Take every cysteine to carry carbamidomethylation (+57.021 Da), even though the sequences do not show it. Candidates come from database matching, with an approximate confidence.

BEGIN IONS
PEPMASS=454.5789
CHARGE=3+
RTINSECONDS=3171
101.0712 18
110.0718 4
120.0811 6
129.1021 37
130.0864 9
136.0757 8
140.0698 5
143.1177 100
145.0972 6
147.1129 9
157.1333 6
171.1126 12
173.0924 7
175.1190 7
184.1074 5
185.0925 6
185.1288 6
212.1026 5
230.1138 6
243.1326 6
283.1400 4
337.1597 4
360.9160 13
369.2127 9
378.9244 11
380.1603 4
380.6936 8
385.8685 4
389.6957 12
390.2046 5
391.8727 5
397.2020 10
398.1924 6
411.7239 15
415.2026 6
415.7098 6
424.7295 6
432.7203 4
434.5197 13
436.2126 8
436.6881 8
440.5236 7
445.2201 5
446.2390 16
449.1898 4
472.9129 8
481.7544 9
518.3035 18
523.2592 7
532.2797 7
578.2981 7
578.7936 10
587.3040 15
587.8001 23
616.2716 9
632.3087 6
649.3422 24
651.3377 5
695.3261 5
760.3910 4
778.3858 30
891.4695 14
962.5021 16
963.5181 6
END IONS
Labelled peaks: 147.1129 -> y1 +K, 518.3035 -> y4 +TNR, 649.3422 -> y5 +M, 778.3858 -> y6 +E, 389.6957 -> y6^2, 891.4695 -> y7 +L, 446.2390 -> y7^2, 962.5021 -> y8 +A, 481.7544 -> y8^2, 532.2797 -> y9^2 +T, 171.1126 -> b2 +GI, 129.1021 -> y1-18, 130.0864 -> y1-17, 380.6936 -> y6-18^2, 587.3040 -> y10-18^2, 587.8001 -> y10-17^2, 143.1177 -> a2, 145.0972 -> internal-TA-28, 157.1333 -> internal-AL-28, 173.0924 -> internal-TA, 185.1288 -> internal-AL, 212.1026 -> internal-QT-18, 230.1138 -> internal-QT, 243.1326 -> internal-LE, 101.0712 -> immonium Q
Possible identities:
- GIQTALEMTNRK, probability 99%
Modifications: none
Molecular formula: C56H100N18O19S
Calculated mass: 1360.7133 Da
Intensity explained: 61%
Bonds covered: 8 of 11
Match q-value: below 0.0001
Species: Bacillus atrophaeus
Precursor neutral mass: 1360.715 Da

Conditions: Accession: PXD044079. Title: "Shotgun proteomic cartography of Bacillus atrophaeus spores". Material from Bacillus atrophaeus ATCC 9372 was analysed. The proteins were cleaved with trypsin. The experiment used Q Exactive HF as its mass spectrometer.